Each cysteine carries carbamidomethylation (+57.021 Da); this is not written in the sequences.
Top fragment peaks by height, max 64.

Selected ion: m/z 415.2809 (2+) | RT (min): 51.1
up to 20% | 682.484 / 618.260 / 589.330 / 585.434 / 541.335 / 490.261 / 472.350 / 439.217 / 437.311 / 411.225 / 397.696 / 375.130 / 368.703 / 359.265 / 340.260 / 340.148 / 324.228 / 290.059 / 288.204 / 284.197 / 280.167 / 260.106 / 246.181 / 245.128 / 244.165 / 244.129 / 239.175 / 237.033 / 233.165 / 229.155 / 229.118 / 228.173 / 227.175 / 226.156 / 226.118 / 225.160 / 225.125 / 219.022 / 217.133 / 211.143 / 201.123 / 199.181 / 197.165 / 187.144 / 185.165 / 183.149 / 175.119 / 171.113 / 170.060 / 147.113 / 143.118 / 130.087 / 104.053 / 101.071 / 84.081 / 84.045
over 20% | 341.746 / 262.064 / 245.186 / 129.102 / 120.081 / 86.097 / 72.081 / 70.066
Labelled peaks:
- 70.066: immonium P
- 72.081: immonium V
- 84.081: immonium K-NH3
- 86.097: immonium L/I
- 120.081: immonium F
- 129.102: y1-H2O
- 130.087: y1-NH3
- 147.113: y1
- 183.149: PI-CO internal
- 199.181: IL-CO internal
- 211.143: PI internal
- 217.133: a2
- 227.175: IL internal
- 229.155: y2-NH3
- 245.128: b2
- 246.181: y2
- 324.228: PIL internal
- 340.260: ILI internal
- 341.746: y6++
- 359.265: y3
- 437.311: PILI internal
- 472.350: y4
- 585.434: y5
- 682.484: y6
Best hit: FPILIVK
Confidence in the match: confident
PTMs: none; Formula: C43H72N8O8; Calculated monoisotopic mass: 828.5473 Da; Share of listed intensity explained: 61%; Protein match: Uncharacterized protein (PSYICH_LOCUS3964, A0A9P0CFB1); Protein positions: 92-98; Observed mass: 828.547 Da; Stretches of unproven order: none

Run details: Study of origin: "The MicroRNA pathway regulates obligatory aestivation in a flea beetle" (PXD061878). Taxonomy: Psylliodes chrysocephalus. Recorded for this sample: material: whole body, adult females (pool of 4). Digestion: trypsin. Which instrument and fragmentation? Q Exactive and HCD.